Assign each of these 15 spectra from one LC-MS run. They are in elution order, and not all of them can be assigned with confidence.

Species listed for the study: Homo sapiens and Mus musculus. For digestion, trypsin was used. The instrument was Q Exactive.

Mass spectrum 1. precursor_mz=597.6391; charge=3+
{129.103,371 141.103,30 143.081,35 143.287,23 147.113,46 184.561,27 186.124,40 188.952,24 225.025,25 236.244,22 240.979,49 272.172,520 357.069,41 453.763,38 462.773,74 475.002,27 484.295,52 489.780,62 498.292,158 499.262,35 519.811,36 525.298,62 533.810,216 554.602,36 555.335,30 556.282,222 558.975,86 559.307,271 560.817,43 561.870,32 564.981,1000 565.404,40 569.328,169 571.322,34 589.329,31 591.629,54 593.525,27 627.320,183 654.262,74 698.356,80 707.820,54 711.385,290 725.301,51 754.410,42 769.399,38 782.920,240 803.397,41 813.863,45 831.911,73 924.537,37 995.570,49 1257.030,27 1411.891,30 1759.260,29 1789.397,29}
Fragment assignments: 272.172 (y2), 654.262 (y6), 725.301 (y7), 803.397 (y17^2+), 831.911 (y18^2+), 186.124 (b2), 924.537 (b10), 462.773 (b10^2+), 995.570 (b11), 498.292 (b11^2+), 533.810 (b12^2+), 569.328 (b13^2+), 499.262 (y5-98), 556.282 (y6-98), 627.320 (y7-98), 698.356 (y8-98), 769.399 (y9-98), 754.410 (y17-98^2+), 782.920 (y18-98^2+), 453.763 (b10-18^2+), 489.780 (b11-17^2+), 525.298 (b12-17^2+), 560.817 (b13-17^2+), 589.329 (b14-17^2+), 711.385 (b17-98^2+), 564.981 (precursor-98^3+), 143.081 (internal AA)
Top candidate: KGSGKRPAAAAAAGSAS[+79.9663]PR - good
Error: +0.3 ppm

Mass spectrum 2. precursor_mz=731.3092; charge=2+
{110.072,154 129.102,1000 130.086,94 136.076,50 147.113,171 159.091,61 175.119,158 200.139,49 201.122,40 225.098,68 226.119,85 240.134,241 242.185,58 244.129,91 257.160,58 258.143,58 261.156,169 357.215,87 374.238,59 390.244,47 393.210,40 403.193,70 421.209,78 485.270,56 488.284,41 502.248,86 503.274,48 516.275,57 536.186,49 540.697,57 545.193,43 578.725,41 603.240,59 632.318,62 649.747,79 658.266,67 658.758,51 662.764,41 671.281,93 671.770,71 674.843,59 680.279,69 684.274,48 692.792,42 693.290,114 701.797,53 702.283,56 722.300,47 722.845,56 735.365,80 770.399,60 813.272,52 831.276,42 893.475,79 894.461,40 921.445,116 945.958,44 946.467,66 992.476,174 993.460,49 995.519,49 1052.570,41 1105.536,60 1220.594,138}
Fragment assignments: 147.113 (y1), 261.156 (y2), 374.238 (y3), 503.274 (y4), 632.318 (y5), 258.143 (b2), 421.209 (b3), 658.266 (b10^2+), 129.102 (y1-18), 130.086 (y1-17), 244.129 (y2-17), 357.215 (y3-17), 485.270 (y4-18), 240.134 (b2-18), 403.193 (b3-18), 516.275 (b4-18), 813.272 (b6-17), 536.186 (b8-17^2+), 649.747 (b10-17^2+), 393.210 (a3), 722.300 (precursor-18^2+), 136.076 (imm Y)
Top candidate: EKYIDQEELNK + an iron(III) ion in place of three protons (+52.911 Da) (site open) - good

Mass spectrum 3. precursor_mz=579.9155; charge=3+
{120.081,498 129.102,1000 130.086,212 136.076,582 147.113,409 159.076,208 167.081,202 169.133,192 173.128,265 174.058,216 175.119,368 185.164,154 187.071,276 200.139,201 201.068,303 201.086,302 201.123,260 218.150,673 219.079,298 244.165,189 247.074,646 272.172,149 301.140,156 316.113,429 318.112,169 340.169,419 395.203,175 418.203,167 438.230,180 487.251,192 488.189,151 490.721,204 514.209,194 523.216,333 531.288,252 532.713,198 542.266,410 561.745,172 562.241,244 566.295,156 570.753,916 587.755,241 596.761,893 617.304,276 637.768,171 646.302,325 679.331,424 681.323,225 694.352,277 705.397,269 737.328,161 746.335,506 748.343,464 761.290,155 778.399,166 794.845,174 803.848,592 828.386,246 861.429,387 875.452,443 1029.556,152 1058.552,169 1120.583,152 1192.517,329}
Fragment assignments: 147.113 (y1), 218.150 (y2), 487.251 (y5), 1192.517 (y11), 596.761 (y11^2+), 746.335 (y14^2+), 803.848 (y15^2+), 247.074 (b2), 318.112 (b3), 129.102 (y1-18), 130.086 (y1-17), 200.139 (y2-18), 201.123 (y2-17), 587.755 (y11-18^2+), 737.328 (y14-18^2+), 794.845 (y15-18^2+), 219.079 (a2), 316.113 (internal DAE)
Top candidate: MDAEVPDVNIEGPDAK and a calcium ion in place of two protons (+37.947 Da), position not fixed by the fragments - good

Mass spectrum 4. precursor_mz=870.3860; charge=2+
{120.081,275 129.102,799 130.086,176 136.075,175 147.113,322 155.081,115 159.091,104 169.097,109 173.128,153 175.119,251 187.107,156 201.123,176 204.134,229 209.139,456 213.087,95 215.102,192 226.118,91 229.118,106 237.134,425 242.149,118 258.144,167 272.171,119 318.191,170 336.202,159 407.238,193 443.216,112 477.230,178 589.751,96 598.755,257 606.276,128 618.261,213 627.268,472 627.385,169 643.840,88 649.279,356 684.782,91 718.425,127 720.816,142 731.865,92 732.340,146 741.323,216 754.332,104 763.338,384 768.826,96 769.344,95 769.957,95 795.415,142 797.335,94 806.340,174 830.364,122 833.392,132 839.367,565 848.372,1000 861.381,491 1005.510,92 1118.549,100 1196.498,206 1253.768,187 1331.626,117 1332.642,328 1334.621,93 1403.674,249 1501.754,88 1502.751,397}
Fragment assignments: 147.113 (y1), 204.134 (y2), 477.230 (y5), 606.276 (y6), 833.392 (y8), 1196.498 (y11), 598.755 (y11^2+), 649.279 (y12^2+), 763.338 (y14^2+), 215.102 (b2), 443.216 (b4), 129.102 (y1-18), 130.086 (y1-17), 589.751 (y11-18^2+), 754.332 (y14-18^2+), 187.107 (a2), 861.381 (precursor-18^2+)
Top candidate: VDIDTPDINIEGSEGK, carrying a calcium ion in place of two protons (+37.947 Da) at an undetermined site - good

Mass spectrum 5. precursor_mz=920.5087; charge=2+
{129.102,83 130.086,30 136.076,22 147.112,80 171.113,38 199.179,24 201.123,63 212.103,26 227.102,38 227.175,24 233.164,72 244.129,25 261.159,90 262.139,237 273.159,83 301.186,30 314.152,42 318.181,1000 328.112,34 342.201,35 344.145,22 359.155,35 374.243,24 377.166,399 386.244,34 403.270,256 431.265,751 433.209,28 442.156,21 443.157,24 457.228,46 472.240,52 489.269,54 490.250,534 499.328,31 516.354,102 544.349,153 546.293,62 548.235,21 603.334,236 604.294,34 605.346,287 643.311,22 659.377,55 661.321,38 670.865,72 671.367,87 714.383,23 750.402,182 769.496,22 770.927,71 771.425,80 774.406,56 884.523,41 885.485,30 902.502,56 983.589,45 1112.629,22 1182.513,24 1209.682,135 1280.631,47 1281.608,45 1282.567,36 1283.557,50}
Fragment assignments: 147.112 (y1), 301.186 (y3), 769.496 (y7), 884.523 (y8), 983.589 (y9), 129.102 (y1-18), 130.086 (y1-17), 1280.631 (b12-17)
Top candidate: APKISM[+15.9949]PDVDLNLKGPK isolated at M+1 - speculative; APKISM[+15.9949]PDVDLNIKGPK isolated at M+1 - speculative
Mass alone cannot separate the I and L versions.

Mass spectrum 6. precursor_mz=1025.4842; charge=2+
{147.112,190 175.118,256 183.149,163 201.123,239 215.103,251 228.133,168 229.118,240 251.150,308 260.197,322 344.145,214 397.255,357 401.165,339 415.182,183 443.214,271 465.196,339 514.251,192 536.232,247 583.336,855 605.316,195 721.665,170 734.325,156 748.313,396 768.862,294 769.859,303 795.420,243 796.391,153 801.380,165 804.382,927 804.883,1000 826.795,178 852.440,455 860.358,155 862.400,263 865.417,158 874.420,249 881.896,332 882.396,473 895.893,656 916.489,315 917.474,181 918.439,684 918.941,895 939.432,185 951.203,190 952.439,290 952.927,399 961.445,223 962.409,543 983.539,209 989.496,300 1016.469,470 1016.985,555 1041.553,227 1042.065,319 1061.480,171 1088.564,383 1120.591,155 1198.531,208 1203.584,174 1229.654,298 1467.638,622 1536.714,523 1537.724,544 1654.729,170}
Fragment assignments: 147.112 (y1), 260.197 (y2), 397.255 (y3), 583.336 (y4), 795.420 (y6), 852.440 (y7), 989.496 (y8), 1088.564 (y9), 1203.584 (y10), 1536.714 (y13), 768.862 (y13^2+), 804.382 (y14^2+), 918.439 (y16^2+), 215.103 (b2), 443.214 (b4), 514.251 (b5), 748.313 (b7), 962.409 (b9), 1061.480 (b10), 1198.531 (b11), 1467.638 (b14), 734.325 (b14^2+), 895.893 (b16^2+), 952.439 (b17^2+), 201.123 (internal DI-28), 229.118 (internal DI), 251.150 (internal HL), 344.145 (internal DID), 415.182 (internal DIDA), 804.883 (y14^2+ 13C), 918.941 (y16^2+ 13C), 1537.724 (y13 13C)
Top candidate: VDIDAPDVDVHGPDWHLK with a sodium ion in place of a proton (+21.982 Da) (unlocalised) - good

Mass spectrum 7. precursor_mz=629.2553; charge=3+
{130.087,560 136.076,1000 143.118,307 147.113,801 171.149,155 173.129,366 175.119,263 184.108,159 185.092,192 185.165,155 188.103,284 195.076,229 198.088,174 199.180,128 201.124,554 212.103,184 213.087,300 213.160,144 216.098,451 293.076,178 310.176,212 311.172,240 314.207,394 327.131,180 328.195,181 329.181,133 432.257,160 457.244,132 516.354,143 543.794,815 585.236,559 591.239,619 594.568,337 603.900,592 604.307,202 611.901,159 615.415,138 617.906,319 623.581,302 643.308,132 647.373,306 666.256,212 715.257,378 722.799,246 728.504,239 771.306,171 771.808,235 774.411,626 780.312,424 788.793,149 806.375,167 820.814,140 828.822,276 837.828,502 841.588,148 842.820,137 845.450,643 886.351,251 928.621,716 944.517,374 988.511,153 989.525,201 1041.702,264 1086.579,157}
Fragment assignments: 147.113 (y1), 310.176 (y2), 457.244 (y3), 643.308 (y5), 806.375 (y6), 666.256 (y10^2+), 722.799 (y11^2+), 780.312 (y12^2+), 837.828 (y13^2+), 886.351 (y14^2+), 591.239 (y14^3+), 212.103 (b2), 327.131 (b3), 130.087 (y1-17), 771.306 (y12-18^2+), 771.808 (y12-17^2+), 828.822 (y13-18^2+), 195.076 (b2-17), 184.108 (a2), 623.581 (precursor-17^3+), 136.076 (imm Y)
Top candidate: NPDDITQEEYGEFYK + a potassium ion in place of a proton (+37.956 Da) (site open) - good

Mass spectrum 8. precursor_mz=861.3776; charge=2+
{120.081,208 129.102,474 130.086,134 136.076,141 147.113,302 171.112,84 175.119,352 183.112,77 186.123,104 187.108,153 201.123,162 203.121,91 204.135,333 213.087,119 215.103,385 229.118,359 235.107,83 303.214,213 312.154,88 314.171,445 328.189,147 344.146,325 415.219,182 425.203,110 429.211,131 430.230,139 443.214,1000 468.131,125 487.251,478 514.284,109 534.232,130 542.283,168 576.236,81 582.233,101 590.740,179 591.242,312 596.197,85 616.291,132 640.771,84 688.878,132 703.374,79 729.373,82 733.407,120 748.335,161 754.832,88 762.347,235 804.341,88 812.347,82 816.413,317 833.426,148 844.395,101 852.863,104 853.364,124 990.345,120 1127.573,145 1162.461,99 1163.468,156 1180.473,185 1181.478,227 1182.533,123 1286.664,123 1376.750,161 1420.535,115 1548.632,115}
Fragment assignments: 147.113 (y1), 204.135 (y2), 430.230 (y4), 487.251 (y5), 616.291 (y6), 729.373 (y7), 816.413 (y8), 1180.473 (y11), 590.740 (y11^2+), 215.103 (b2), 314.171 (b3), 443.214 (b4), 542.283 (b5), 129.102 (y1-18), 130.086 (y1-17), 186.123 (y2-18), 1162.461 (y11-18), 425.203 (b4-18), 187.108 (a2), 415.219 (a4), 514.284 (a5), 852.863 (precursor-17^2+), 183.112 (internal SL-18), 201.123 (internal SL), 229.118 (internal VE), 328.189 (internal VEV), 344.146 (internal DVE), 468.131 (internal D[+52.9115]VSL), 853.364 (precursor-17^2+ 13C), 1181.478 (y11 13C)
Top candidate: VDVEVPDVSLEGPEGK + an iron(III) ion in place of three protons (+52.911 Da) (site open) - good

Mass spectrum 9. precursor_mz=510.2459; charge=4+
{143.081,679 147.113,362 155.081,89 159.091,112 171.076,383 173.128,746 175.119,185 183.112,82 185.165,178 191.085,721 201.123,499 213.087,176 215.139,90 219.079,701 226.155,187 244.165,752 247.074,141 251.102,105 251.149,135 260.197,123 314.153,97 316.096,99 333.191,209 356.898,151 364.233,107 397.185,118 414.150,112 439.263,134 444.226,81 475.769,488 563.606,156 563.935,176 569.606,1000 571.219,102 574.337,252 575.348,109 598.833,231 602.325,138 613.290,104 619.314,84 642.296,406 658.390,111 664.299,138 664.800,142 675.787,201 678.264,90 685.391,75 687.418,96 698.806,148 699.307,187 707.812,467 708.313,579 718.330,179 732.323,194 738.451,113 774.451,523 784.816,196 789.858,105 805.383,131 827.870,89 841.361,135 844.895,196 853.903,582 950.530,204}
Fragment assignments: 147.113 (y1), 244.165 (y2), 685.391 (y6), 805.383 (y15^2+), 853.903 (y16^2+), 569.606 (y16^3+), 613.290 (y17^3+), 642.296 (y18^3+), 201.123 (b2), 841.361 (b16^2+), 226.155 (y2-18), 844.895 (y16-18^2+), 183.112 (b2-18), 314.153 (b3-18), 173.128 (a2), 333.191 (internal GFK)
Top candidate: ISMPGFKGEGPDVDVNLPK and a calcium ion in place of two protons (+37.947 Da), position not fixed by the fragments - tentative

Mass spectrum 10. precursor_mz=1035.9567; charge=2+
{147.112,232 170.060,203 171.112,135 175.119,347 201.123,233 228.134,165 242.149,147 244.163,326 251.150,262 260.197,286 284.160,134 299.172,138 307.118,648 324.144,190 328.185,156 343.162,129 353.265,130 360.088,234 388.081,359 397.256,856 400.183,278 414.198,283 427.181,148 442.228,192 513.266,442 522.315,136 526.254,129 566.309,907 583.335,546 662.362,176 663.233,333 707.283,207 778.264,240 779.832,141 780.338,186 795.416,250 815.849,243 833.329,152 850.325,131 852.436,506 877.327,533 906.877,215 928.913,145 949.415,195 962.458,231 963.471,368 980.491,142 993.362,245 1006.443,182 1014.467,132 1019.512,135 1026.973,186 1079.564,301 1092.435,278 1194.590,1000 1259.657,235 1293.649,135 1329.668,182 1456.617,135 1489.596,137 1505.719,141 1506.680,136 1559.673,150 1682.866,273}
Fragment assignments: 147.112 (y1), 260.197 (y2), 397.256 (y3), 583.335 (y4), 795.416 (y6), 852.436 (y7), 980.491 (y8), 1079.564 (y9), 1194.590 (y10), 1293.649 (y11), 779.832 (y13^2+), 928.913 (y16^2+), 328.185 (b3), 442.228 (b4), 513.266 (b5), 778.264 (b7), 877.327 (b8), 566.309 (y4-17), 963.471 (y8-17), 228.134 (internal IN), 251.150 (internal HL), 299.172 (internal INA), 324.144 (internal WH), 343.162 (internal DIN), 400.183 (internal DVQG), 414.198 (internal DINA), 780.338 (y13^2+ 13C)
Top candidate: VDINAPDVDVQGPDWHLK + an iron(III) ion in place of three protons (+52.911 Da) (site open) - good

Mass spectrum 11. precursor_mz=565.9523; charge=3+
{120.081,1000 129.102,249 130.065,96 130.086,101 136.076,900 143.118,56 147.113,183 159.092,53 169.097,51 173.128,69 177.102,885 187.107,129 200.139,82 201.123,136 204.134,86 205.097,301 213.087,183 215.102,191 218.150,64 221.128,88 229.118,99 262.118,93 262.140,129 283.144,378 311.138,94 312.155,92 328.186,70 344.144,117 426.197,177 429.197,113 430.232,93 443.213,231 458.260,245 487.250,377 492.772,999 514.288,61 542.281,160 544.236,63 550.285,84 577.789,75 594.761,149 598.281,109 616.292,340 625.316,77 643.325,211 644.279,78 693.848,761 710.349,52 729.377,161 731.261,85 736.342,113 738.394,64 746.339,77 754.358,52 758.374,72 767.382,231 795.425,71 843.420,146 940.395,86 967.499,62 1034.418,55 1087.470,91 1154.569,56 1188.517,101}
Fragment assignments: no assignments
Top candidate: unidentified

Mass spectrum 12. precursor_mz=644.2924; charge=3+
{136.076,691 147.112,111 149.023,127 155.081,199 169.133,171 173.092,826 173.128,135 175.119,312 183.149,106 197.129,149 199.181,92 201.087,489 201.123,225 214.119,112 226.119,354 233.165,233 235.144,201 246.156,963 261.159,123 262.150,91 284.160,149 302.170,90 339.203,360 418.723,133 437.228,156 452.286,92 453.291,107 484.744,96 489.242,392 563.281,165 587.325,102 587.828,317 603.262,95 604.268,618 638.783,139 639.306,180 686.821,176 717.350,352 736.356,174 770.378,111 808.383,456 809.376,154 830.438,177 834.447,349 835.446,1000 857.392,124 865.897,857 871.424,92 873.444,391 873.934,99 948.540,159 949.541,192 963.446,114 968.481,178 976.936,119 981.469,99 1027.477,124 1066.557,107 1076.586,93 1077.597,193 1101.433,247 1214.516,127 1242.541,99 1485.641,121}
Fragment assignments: 175.119 (y1), 246.156 (y2), 489.242 (y4), 604.268 (y5), 717.350 (y6), 830.438 (y7), 981.469 (y8), 686.821 (y11^2+), 736.356 (y12^2+), 808.383 (y14^2+), 865.897 (y15^2+), 201.087 (b2), 1101.433 (b10), 1214.516 (b11), 963.446 (y8-18), 173.092 (a2), 136.076 (imm Y)
Top candidate: AEDGSVIDYELIDQDAR with a sodium ion in place of a proton (+21.982 Da) (unlocalised) - good

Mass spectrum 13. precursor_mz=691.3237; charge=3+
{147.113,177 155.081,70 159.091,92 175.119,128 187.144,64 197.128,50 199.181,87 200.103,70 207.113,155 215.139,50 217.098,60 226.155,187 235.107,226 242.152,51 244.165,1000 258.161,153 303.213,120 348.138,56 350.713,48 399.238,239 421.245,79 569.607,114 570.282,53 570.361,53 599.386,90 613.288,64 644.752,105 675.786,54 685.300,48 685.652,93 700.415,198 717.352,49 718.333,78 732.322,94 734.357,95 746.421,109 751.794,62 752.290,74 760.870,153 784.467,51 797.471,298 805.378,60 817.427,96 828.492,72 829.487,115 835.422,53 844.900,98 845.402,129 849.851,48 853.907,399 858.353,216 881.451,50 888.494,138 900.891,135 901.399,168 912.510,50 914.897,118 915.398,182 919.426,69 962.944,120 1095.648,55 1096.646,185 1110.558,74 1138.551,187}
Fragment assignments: 147.113 (y1), 244.165 (y2), 570.361 (y5), 784.467 (y7), 805.378 (y15^2+), 853.907 (y16^2+), 569.607 (y16^3+), 919.426 (y17^2+), 613.288 (y17^3+), 962.944 (y18^2+), 235.107 (b2), 644.752 (b12^2+), 751.794 (b14^2+), 858.353 (b16^2+), 914.897 (b17^2+), 226.155 (y2-18), 844.900 (y16-18^2+), 845.402 (y16-17^2+), 217.098 (b2-18), 348.138 (b3-18), 849.851 (b16-17^2+), 207.113 (a2), 685.652 (precursor-17^3+), 155.081 (internal PG), 752.290 (b14^2+ 13C), 915.398 (b17^2+ 13C)
Top candidate: FSMPGFKGEGPDVDVNLPK with a potassium ion in place of a proton (+37.956 Da) (unlocalised) - good

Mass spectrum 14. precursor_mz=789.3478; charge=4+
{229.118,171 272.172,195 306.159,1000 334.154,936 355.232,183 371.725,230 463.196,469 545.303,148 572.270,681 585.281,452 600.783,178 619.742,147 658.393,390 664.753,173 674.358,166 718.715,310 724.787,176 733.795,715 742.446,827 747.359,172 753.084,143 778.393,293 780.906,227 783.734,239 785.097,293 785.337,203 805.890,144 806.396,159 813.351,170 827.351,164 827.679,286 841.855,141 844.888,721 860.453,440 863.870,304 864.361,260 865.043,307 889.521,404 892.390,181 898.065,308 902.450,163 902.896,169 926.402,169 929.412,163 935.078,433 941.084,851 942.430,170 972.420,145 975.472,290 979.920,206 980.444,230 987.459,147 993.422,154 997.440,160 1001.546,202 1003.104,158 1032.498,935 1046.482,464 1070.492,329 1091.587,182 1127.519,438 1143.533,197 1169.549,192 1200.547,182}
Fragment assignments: 545.303 (y4), 658.393 (y5), 860.453 (y7), 975.472 (y8), 1032.498 (y9), 1169.549 (y10), 585.281 (y10^2+), 844.888 (y15^2+), 827.351 (y22^3+), 865.043 (y23^3+), 898.065 (y24^3+), 941.084 (y25^3+), 1003.104 (y26^3+), 334.154 (b2), 463.196 (b3), 1143.533 (b9), 572.270 (b9^2+), 1200.547 (b10), 733.795 (b12^2+), 993.422 (b17^2+), 997.440 (y18-18^2+), 724.787 (b12-18^2+), 306.159 (a2), 785.097 (precursor-17^4+), 229.118 (internal EV), 355.232 (internal LQL), 827.679 (y22^3+ 13C)
Top candidate: FWEVISDEHGIDPTGTYHGDSDLQLER + a calcium ion in place of two protons (+37.947 Da) (site open) - good

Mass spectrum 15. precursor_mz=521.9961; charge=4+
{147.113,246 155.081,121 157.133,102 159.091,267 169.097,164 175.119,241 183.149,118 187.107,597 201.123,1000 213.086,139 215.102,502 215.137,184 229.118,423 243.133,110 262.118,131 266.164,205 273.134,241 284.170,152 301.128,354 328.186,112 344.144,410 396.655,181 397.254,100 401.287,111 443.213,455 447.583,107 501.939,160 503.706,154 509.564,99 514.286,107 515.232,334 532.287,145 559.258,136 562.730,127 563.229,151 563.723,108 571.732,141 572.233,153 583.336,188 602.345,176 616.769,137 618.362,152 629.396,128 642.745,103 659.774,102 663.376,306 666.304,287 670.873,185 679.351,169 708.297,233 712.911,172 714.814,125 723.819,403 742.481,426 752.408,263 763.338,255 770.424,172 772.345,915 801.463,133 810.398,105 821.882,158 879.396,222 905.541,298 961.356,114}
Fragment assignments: 147.113 (y1), 397.254 (y3), 583.336 (y4), 616.769 (y10^2+), 666.304 (y11^2+), 723.819 (y12^2+), 772.345 (y13^2+), 515.232 (y13^3+), 821.882 (y14^2+), 879.396 (y15^2+), 215.102 (b2), 328.186 (b3), 443.213 (b4), 714.814 (y12-18^2+), 763.338 (y13-18^2+), 187.107 (a2), 344.144 (internal DID), 159.091 (imm W)
Top candidate: VDIDVPDVDVQGPDWHLK plus a calcium ion in place of two protons (+37.947 Da), site not determined - good